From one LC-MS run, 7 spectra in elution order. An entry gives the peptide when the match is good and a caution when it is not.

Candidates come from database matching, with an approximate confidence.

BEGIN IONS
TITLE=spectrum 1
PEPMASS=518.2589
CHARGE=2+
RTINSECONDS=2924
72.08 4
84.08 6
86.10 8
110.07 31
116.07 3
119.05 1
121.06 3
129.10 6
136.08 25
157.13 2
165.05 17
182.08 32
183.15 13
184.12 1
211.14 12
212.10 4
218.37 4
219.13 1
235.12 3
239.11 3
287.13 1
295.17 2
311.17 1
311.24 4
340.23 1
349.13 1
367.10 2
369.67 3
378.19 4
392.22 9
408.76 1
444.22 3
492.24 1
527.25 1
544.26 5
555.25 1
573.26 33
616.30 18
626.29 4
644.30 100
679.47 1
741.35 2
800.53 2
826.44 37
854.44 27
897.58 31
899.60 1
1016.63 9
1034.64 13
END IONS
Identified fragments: y1 (182.08); y2 (295.17); y3 (392.22); b4 (444.22); b5 (573.26); b5^2 (287.13); b6 (644.30); b7 (741.35); b8 (854.44); b5-H2O (555.25); b6-H2O (626.29); a6 (616.30); a8 (826.44); int(PL-CO) (183.15); int(PL) (211.14); L/I immonium (86.10); Y immonium (136.08)
Leading candidate: RSAEEAPLY, 95%

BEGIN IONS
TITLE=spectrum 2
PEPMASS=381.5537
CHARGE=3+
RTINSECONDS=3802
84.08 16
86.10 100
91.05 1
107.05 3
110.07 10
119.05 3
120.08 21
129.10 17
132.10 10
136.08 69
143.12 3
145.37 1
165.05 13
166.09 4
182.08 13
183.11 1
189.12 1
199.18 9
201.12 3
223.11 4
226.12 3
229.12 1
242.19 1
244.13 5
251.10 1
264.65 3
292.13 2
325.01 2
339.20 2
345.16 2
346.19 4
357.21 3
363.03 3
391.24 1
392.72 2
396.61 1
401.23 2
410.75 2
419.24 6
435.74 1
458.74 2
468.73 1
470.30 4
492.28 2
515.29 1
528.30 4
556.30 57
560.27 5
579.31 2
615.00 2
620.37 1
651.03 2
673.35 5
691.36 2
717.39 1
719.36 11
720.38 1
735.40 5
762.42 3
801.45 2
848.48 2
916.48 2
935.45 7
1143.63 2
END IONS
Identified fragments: y1 (182.08); y4 (560.27); y5 (673.35); y6 (801.45); y6^2 (401.23); y7 (916.48); y7^2 (458.74); y8^2 (515.29); b4 (470.30); y6-NH3^2 (392.72); b7-NH3^2 (391.24); a2 (199.18); int(LD-CO) (201.12); int(SY-CO) (223.11); int(LD) (229.12); int(KI) (242.19); int(DK) (244.13); int(SY) (251.10); int(LDK) (357.21); int(IKSY) (492.28); K-NH3 immonium (84.08); L/I immonium (86.10); Y immonium (136.08)
Leading candidate: LLDKIKSYY, 98%

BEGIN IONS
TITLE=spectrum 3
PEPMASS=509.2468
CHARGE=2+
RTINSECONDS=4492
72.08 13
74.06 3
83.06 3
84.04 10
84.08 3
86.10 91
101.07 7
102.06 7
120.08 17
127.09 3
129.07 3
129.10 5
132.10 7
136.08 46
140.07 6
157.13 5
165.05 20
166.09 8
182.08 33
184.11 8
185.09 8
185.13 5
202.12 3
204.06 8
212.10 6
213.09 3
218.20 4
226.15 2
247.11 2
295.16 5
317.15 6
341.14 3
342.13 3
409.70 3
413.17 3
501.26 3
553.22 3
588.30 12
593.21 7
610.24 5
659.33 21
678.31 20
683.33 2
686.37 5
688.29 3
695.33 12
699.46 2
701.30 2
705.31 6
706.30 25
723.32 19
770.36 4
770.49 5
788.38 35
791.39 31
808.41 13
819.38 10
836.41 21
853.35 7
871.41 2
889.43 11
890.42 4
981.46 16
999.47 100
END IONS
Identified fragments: y1 (182.08); y2 (295.16); y7 (889.43); b6 (723.32); b7 (836.41); y7-H2O (871.41); b6-H2O (705.31); b6-NH3 (706.30); b7-NH3 (819.38); b7-H2O^2 (409.70); a1 (101.07); a3 (317.15); a6 (695.33); a7 (808.41); E-H2O immonium (84.04); K-NH3 immonium (84.08); L/I immonium (86.10); E immonium (102.06); Y immonium (136.08)
Leading candidate: QESSKYLY, 20% or QTSLDGVSNP, 10%

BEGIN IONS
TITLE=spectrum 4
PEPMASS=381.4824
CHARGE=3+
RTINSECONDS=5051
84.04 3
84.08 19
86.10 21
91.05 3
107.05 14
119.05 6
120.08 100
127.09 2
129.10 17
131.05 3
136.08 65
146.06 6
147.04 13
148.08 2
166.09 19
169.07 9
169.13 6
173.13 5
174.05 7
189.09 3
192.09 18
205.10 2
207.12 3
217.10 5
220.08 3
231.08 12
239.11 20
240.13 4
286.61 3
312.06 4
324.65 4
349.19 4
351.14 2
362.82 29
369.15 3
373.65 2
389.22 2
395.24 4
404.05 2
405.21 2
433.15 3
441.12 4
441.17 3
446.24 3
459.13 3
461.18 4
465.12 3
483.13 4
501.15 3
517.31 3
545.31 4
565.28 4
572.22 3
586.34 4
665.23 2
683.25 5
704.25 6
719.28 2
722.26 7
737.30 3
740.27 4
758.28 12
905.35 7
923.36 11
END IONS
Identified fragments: -
Leading candidate: no confident match

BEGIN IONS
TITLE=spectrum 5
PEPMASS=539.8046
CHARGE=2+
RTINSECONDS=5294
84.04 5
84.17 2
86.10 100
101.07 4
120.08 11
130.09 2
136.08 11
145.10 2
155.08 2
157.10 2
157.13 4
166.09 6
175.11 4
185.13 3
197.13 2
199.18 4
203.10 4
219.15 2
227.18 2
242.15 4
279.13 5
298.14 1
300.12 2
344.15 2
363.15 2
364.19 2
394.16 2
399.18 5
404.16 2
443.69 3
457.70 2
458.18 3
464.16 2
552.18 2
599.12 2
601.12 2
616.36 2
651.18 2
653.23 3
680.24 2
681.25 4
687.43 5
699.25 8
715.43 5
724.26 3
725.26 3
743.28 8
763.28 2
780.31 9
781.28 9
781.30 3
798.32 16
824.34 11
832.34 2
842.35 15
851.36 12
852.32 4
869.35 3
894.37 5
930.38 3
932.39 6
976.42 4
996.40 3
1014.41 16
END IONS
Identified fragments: -
Leading candidate: not identified

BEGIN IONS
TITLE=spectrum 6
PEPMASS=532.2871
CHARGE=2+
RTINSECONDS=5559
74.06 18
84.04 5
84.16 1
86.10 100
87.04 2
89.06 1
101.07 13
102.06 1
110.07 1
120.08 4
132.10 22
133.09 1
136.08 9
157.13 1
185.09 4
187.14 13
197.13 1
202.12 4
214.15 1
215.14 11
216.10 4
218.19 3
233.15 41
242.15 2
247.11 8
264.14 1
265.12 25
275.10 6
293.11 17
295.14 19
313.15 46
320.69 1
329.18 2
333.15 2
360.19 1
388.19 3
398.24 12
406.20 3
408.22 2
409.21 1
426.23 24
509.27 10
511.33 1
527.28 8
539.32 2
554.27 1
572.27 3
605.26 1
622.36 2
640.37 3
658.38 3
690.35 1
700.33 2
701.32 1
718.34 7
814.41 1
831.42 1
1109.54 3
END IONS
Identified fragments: y1 (132.10); y2 (233.15); y6 (658.38); b2 (293.11); b3 (406.20); b6 (718.34); b7 (831.42); y2-H2O (215.14); y6-H2O (640.37); b2-H2O (275.10); b3-H2O (388.19); b5-H2O (572.27); b6-H2O (700.33); a1 (102.06); a2 (265.12); a6 (690.35); int(PS) (185.09); int(QI-CO) (214.15); int(SQ) (216.10); int(QI) (242.15); int(PSQ-H2O) (295.14); int(PSQ) (313.15); int(SQI) (329.18); int(LPSQ) (426.23); int(PSQIT) (527.28); T immonium (74.06); E-H2O immonium (84.04); L/I immonium (86.10); Q immonium (101.07); Y immonium (136.08)
Leading candidate: EYLPSQITI, 90%

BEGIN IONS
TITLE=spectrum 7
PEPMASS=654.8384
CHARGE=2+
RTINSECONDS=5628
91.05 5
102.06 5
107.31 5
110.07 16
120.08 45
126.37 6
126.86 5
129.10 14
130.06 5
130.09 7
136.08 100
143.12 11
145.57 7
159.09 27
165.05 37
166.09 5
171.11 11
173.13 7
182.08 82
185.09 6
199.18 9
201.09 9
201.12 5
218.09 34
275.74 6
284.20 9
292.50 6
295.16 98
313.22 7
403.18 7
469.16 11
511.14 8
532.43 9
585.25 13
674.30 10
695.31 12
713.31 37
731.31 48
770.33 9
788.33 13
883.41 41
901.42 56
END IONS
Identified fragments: -
Leading candidate: unidentified

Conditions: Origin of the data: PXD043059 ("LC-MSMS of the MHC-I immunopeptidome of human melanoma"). This one is from Homo sapiens. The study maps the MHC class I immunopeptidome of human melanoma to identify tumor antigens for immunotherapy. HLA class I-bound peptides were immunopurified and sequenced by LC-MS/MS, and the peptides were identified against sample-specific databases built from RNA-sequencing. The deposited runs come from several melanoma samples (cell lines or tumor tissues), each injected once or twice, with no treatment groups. Sample conditions: extract: MHC class I immunoprecipitated peptides. Undigested sample; no protease applied. Instrument of acquisition: orbitrap.